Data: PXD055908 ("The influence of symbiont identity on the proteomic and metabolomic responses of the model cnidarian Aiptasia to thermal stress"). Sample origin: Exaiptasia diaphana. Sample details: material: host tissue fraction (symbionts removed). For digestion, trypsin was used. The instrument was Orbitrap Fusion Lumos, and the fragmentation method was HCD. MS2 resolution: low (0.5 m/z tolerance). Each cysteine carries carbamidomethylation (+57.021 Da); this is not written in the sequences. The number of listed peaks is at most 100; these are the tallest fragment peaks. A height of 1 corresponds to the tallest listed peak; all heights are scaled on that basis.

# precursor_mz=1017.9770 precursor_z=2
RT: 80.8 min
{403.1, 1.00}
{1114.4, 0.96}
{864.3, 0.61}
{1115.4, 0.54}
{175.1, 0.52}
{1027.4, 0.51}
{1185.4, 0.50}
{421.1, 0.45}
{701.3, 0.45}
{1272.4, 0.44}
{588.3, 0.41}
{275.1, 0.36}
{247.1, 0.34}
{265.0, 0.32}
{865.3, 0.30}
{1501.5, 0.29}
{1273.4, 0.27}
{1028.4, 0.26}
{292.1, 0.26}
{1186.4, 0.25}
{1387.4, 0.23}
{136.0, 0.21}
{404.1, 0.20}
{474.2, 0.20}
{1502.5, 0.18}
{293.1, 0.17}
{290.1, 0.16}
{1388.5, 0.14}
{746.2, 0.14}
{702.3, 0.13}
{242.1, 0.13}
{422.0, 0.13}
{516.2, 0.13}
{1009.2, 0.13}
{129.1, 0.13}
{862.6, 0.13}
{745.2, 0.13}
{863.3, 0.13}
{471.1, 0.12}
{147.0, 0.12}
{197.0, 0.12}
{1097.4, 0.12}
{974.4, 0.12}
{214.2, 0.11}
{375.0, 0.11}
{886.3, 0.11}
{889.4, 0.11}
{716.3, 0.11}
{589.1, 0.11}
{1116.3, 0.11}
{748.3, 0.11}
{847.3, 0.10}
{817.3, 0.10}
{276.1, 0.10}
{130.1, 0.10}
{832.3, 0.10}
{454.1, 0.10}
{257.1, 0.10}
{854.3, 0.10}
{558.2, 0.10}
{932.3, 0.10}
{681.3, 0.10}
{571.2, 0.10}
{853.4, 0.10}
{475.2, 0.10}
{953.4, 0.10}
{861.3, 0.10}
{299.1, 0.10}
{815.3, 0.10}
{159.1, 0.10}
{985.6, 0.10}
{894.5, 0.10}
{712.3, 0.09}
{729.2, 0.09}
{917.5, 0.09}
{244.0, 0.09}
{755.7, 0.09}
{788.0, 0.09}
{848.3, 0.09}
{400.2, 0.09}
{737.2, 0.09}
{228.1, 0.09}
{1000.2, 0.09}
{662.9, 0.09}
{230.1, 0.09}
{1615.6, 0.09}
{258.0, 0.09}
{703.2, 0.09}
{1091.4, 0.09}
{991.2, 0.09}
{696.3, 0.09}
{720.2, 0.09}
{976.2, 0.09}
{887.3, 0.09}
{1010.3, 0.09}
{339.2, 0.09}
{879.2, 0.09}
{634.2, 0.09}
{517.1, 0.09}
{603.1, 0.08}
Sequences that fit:
#1 EYQLNDSASYYLNALDR (near certain, 99%)
PTMs: none; Mass error: +3.1 ppm; Bond coverage: 15 of 16; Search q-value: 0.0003; Protein: Guanine nucleotide-binding protein G(I) subunit alpha (A0A913XTG0); Protein positions: 145-161; Species: Exaiptasia diaphana; Observed mass: 2033.939 Da; Residues the ladder does not order: Y2-Q3
What each peak is:
175.1  y1 +R
290.1  y2 +D
403.1  y3 +L
474.2  y4 +A
588.3  y5 +N
701.3  y6 +L
864.3  y7 +Y
1027.4  y8 +Y
1114.4  y9 +S
1185.4  y10 +A
1272.4  y11 +S
1387.4  y12 +D
1501.5  y13 +N
953.4  y16++ +YQL
421.1  b3 +EYQ
571.2  y5-NH3
847.3  y7-NH3
275.1  b2-H2O
516.2  b4-H2O
745.2  b6-H2O
746.2  b6-NH3
832.3  b7-H2O
991.2  b9-NH3
1615.6  b14-NH3
265.0  a2
1009.2  p-H2O++
136.0  imm Y
422.0  b3 M+1
589.1  y5 M+1
702.3  y6 M+1
865.3  y7 M+1
1028.4  y8 M+1
1115.4  y9 M+1
1186.4  y10 M+1
1273.4  y11 M+1
1388.5  y12 M+1
1502.5  y13 M+1